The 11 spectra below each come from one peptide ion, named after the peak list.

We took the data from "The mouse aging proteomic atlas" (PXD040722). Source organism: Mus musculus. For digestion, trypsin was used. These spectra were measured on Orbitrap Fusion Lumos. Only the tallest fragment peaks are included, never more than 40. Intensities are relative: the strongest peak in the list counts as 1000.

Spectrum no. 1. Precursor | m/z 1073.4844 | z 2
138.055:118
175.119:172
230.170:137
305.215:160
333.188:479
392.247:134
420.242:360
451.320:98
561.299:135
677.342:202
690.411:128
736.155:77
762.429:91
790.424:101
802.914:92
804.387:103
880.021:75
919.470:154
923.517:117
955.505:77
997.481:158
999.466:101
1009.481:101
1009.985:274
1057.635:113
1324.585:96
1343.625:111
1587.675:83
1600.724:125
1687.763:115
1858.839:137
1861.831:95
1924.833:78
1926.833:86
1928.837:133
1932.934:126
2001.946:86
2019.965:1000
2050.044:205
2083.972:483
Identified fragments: 175.119 y(1), 305.215 intact tag, 333.188 y(3), 392.247 a(1), 420.242 b(1), 561.299 y(5), 677.342 b(3), 762.429 a(4), 790.424 b(4), 804.387 y(7), 919.470 b(5)
Peptide call: [+304.2071]-DQEIEM[+15.9949]M[+15.9949]ENELDSAR
Assignment confidence: 99%
Matched intensity: 31% | Order not fixed by the main ion series: Q2-E3, M6-E8, N9-E10, L11-D12, S13-A14

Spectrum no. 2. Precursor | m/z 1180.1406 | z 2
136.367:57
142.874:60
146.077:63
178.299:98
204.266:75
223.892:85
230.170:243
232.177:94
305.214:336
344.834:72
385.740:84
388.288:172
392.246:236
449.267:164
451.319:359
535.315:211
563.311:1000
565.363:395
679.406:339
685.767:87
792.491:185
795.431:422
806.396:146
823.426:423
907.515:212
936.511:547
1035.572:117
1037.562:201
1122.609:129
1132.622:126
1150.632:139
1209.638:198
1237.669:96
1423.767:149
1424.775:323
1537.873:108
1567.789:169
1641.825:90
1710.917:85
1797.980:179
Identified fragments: 305.214 intact tag, 392.246 b(1), 449.267 b(2), 451.319 y(1), 535.315 a(3), 563.311 b(3), 565.363 y(2), 679.406 y(3), 792.491 y(4), 795.431 a(5), 806.396 b(5)-NH3, 823.426 b(5), 907.515 y(5), 936.511 b(6), 1035.572 y(6), 1037.562 b(7), 1122.609 y(7), 1132.622 b(8)-H2O, 1150.632 b(8), 1209.638 y(8), 1237.669 b(9), 1423.767 y(10), 1567.789 b(12)
Peptide call: [+304.2071]-SGNPYITLSSQDINNK[+304.2071]
Assignment confidence: 99%
Matched intensity: 76% | Order not fixed by the main ion series: P4-Y5

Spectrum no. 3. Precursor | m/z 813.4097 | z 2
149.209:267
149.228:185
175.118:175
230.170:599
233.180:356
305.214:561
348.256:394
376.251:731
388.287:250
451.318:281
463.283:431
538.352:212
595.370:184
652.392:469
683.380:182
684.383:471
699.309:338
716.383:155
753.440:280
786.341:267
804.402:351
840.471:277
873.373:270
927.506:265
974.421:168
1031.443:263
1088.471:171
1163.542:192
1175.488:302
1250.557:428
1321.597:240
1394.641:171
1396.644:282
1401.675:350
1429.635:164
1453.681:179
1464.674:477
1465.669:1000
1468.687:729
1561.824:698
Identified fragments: 305.214 intact tag, 348.256 a(1), 376.251 b(1), 451.318 y(1), 463.283 b(2), 538.352 y(2), 595.370 y(3), 652.392 y(4), 699.309 b(4), 753.440 y(5), 786.341 b(5), 804.402 prec-H2O^2+, 840.471 y(6), 873.373 b(6), 927.506 y(7), 974.421 b(7), 1031.443 b(8), 1088.471 b(9), 1163.542 y(9), 1175.488 b(10), 1250.557 y(10)
Peptide call: [+304.2071]-ASC[+45.9877]SSSTGGSK[+304.2071]
Assignment confidence: 90%

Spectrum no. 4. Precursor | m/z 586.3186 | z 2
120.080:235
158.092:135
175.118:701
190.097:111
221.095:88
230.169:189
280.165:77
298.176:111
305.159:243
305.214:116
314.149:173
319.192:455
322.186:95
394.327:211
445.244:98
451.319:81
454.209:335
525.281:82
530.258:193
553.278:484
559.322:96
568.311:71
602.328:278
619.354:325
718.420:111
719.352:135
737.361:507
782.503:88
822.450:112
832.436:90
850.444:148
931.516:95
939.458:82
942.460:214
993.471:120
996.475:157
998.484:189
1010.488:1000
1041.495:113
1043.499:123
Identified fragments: 120.080 immonium F, 158.092 y(1)-NH3, 175.118 y(1), 280.165 internal-PSI-H2O, 298.176 internal-PSI, 305.159 y(2)-NH3, 305.214 intact tag, 322.186 y(2), 445.244 internal-PSIF, 454.209 b(1), 525.281 a(2), 553.278 b(2), 602.328 y(5)-NH3, 619.354 y(5), 718.420 y(6), 719.352 b(4)-H2O, 737.361 b(4), 822.450 a(5), 832.436 b(5)-H2O, 850.444 b(5)
Peptide call: [+304.2071]-C[+45.9877]VPSIFR
Assignment confidence: 90%

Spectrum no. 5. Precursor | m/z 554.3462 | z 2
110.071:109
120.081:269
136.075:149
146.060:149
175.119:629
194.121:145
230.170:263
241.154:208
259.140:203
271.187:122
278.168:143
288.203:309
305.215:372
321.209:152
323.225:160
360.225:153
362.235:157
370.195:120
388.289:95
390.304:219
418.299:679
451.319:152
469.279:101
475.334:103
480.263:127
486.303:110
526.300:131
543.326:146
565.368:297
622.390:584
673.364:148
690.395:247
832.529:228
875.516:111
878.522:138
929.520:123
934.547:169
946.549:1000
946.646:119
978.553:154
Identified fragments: 120.081 immonium F, 175.119 y(1), 259.140 y(2)-NH3, 305.215 intact tag, 390.304 a(1), 418.299 b(1), 469.279 y(4)-NH3, 486.303 y(4), 526.300 y(5)-NH3, 543.326 y(5), 565.368 b(2), 622.390 b(3), 673.364 y(6)-NH3, 690.395 y(6), 832.529 b(5)
Peptide call: [+304.2071]-LFGPLTR
Assignment confidence: 95%
Matched intensity: 49% | Order not fixed by the main ion series: P4-L5

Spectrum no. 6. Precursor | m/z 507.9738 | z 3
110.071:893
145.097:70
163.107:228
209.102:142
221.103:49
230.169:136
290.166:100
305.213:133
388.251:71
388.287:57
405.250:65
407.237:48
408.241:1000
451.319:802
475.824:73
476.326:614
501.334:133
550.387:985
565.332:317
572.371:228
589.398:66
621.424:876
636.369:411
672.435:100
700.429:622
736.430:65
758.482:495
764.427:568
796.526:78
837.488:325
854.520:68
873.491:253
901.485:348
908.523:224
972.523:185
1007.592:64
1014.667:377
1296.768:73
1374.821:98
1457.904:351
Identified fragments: 110.071 immonium H, 209.102 internal-HA, 305.213 intact tag, 451.319 y(1), 501.334 b(2)-CH4SO, 550.387 y(2), 565.332 b(2), 572.371 b(3)-CH4SO, 621.424 y(3), 636.369 b(3), 700.429 b(4)-CH4SO, 736.430 a(4), 758.482 y(4), 764.427 b(4), 837.488 b(5)-CH4SO, 873.491 a(5), 901.485 b(5), 908.523 b(6)-CH4SO, 972.523 b(6), 1007.592 b(7)-CH4SO
Peptide call: [+304.2071]-M[+15.9949]LAQHAVK[+304.2071]
Assignment confidence: 99%
Matched intensity: 68% | Order not fixed by the main ion series: M1-L2

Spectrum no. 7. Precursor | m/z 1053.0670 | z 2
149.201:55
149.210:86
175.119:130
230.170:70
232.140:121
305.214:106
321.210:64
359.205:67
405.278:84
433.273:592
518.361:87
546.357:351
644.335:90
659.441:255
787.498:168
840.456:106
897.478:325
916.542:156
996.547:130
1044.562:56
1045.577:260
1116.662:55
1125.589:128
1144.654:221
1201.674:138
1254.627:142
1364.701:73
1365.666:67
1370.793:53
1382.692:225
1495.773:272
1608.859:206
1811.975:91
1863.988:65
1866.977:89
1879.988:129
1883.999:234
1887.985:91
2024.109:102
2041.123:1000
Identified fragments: 175.119 y(1), 305.214 intact tag, 359.205 y(3)-CH4SO, 405.278 a(1), 433.273 b(1), 518.361 a(2), 546.357 b(2), 644.335 y(6)-CH4SO, 659.441 b(3), 787.498 b(4), 840.456 y(8)-CH4SO, 897.478 y(9)-CH4SO, 916.542 b(5), 996.547 y(10)-CH4SO, 1045.577 b(6), 1116.662 a(7), 1125.589 y(11)-CH4SO, 1144.654 b(7), 1201.674 b(8), 1254.627 y(12)-CH4SO, 1382.692 y(13)-CH4SO, 1495.773 y(14)-CH4SO, 1608.859 y(15)-CH4SO
Peptide call: [+304.2071]-QLLQEEVGPVGVETM[+15.9949]R
Assignment confidence: 99%
Matched intensity: 64% | Order not fixed by the main ion series: P9-M15

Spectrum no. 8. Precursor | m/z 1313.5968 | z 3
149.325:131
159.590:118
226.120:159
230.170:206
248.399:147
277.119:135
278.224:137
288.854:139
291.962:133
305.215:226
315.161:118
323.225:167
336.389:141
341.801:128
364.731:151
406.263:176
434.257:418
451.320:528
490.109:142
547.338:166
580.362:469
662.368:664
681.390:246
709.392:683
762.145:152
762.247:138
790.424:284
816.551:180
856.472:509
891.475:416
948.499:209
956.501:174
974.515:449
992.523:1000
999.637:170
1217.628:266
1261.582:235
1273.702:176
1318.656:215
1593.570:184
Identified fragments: 226.120 internal-PQ, 277.119 internal-FE, 305.215 intact tag, 406.263 a(1), 434.257 b(1), 451.320 y(1), 547.338 b(2), 580.362 y(2), 662.368 b(3), 790.424 b(4), 856.472 y(4), 891.475 b(5), 974.515 b(6)-H2O, 992.523 b(6), 1217.628 b(8), 1261.582 y(7)
Peptide call: [+304.2071]-ELDQTTPQYM[+15.9949]ENM[+15.9949]EQVFEQC[+45.9877]QQFEEK[+304.2071]
Assignment confidence: 90%

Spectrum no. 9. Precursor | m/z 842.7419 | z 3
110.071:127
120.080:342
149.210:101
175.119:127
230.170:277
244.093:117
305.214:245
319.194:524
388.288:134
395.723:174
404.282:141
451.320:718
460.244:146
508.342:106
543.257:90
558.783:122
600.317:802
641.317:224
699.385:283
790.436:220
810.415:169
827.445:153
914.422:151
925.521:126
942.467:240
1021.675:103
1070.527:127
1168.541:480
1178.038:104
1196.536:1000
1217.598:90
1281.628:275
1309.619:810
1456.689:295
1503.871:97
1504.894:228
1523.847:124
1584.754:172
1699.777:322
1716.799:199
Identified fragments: 120.080 immonium F, 244.093 internal-QD, 305.214 intact tag, 395.723 b(4)^2+, 451.320 y(1), 460.244 b(5)^2+, 600.317 y(2), 699.385 y(3), 790.436 b(4), 810.415 y(4)-NH3, 827.445 y(4), 914.422 b(12)^2+, 942.467 y(5), 1070.527 y(6), 1168.541 a(7), 1196.536 b(7), 1217.598 y(7), 1281.628 a(8), 1309.619 b(8), 1456.689 b(9), 1584.754 b(10), 1699.777 b(11)
Peptide call: [+304.2071]-RDVDEC[+45.9877]QLFQDQVC[+45.9877]K[+304.2071]
Assignment confidence: 90%

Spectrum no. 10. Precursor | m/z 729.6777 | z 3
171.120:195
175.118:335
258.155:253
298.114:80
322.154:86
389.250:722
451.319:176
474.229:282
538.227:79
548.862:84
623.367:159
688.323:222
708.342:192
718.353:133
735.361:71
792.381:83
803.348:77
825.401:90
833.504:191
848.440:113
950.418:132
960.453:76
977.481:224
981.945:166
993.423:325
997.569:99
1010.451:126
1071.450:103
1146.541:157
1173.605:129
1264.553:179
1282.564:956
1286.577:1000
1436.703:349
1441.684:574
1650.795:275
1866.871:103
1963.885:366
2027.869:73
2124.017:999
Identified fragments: 175.118 y(1), 258.155 y(2)-CH4SO, 322.154 y(2), 474.229 y(4)-CH4SO, 538.227 y(4), 688.323 y(6)-CH4SO, 708.342 prec-CH4SO^3+, 718.353 b(9)^2+, 803.348 y(7)-CH4SO, 825.401 b(11)^2+, 848.440 b(4), 950.418 y(8)-CH4SO, 960.453 b(5)-NH3, 977.481 b(5), 1146.541 y(10)-CH4SO, 1173.605 b(7)
Peptide call: [+304.2071]-EREEEPVFDVDSEM[+15.9949]R
Assignment confidence: 90%
Matched intensity: 26% | Order not fixed by the main ion series: E1-E4, P6-V7, F8-D9, V10-D11, S12-E13

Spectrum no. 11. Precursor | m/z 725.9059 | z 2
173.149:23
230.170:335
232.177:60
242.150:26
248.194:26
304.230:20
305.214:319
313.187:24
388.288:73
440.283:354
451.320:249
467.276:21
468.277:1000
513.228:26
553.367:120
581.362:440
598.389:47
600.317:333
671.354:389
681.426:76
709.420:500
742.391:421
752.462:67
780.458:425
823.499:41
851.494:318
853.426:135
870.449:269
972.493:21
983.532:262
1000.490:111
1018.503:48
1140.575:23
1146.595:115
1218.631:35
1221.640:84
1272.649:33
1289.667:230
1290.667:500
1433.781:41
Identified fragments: 242.150 internal-IQ, 305.214 intact tag, 313.187 internal-IQA, 440.283 a(1), 451.320 y(1), 468.277 b(1), 553.367 a(2), 581.362 b(2), 600.317 y(2), 671.354 y(3), 681.426 a(3), 709.420 b(3), 742.391 y(4), 752.462 a(4), 780.458 b(4), 823.499 a(5), 851.494 b(5), 853.426 y(5)-NH3, 870.449 y(5), 972.493 a(6), 983.532 y(6), 1000.490 b(6)
Peptide call: [+304.2071]-YIQAAC[+45.9877]K[+304.2071]
Assignment confidence: 90%